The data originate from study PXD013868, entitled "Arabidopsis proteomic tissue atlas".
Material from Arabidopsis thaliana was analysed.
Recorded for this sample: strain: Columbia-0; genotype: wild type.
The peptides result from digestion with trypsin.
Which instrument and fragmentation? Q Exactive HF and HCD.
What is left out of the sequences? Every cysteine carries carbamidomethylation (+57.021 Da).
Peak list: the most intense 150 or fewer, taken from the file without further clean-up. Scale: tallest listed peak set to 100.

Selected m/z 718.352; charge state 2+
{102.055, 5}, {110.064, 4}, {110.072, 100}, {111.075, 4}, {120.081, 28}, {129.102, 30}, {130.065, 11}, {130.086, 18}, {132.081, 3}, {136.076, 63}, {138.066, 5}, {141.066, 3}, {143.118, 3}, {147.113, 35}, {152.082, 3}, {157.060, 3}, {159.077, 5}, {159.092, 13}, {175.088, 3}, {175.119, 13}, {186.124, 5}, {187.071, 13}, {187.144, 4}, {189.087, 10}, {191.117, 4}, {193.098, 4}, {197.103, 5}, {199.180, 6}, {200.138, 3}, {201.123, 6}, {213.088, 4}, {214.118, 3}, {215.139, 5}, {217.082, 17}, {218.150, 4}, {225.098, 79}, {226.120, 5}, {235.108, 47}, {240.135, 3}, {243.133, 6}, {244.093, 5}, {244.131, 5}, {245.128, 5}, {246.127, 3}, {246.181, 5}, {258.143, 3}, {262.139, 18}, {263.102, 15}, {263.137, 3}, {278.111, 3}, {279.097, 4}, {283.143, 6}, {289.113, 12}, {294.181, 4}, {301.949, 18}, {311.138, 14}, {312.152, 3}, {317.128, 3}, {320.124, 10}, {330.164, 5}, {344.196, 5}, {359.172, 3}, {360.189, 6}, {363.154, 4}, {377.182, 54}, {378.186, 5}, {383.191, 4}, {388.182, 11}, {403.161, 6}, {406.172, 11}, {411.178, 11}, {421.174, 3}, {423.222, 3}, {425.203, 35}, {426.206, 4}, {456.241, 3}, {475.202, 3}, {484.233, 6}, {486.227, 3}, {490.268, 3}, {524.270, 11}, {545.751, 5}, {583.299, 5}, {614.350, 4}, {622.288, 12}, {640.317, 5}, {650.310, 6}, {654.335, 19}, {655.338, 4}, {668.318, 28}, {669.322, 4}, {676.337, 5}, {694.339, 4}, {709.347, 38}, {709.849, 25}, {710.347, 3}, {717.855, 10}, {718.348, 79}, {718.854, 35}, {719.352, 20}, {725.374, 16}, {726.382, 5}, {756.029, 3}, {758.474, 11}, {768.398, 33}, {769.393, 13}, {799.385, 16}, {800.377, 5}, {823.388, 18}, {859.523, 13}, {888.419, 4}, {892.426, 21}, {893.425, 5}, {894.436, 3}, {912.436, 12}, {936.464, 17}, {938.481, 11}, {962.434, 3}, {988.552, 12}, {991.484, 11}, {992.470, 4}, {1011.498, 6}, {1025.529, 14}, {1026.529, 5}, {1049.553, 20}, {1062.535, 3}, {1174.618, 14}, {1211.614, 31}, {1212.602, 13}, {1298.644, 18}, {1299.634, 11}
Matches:
#1 HSWSGLPFVYDK | 99%
Modifications: none
Share of listed intensity explained: 45%
Order not fixed by the main ion series: S4-L6
Marked peaks: 147.11: y1, 262.14: y2, 425.20: y3, 524.27: y4, 768.40: y6, 1025.53: y9, 1211.61: y10, 1298.64: y11, 225.10: b2, 411.18: b3, 668.32: b6, 383.19: b7^2+, 912.44: b8, 1011.50: b9, 129.10: y1-H2O, 130.09: y1-NH3, 244.13: y2-H2O, 650.31: b6-H2O, 197.10: a2, 640.32: a6, 709.35: precursor-H2O^2+, 240.14: SGL-H2O internal, 245.13: PF internal, 258.14: SGL internal, 279.10: YD internal, 344.20: PFV internal, 622.29: PFVYD internal, 110.07: imm(H), 120.08: imm(F), 136.08: imm(Y), 159.09: imm(W), 111.08: imm(H) isotope, 426.21: y3 isotope, 669.32: b6 isotope, 709.85: precursor-H2O^2+ isotope, 710.35: precursor-H2O^2+ 2nd isotope, 1026.53: y9 isotope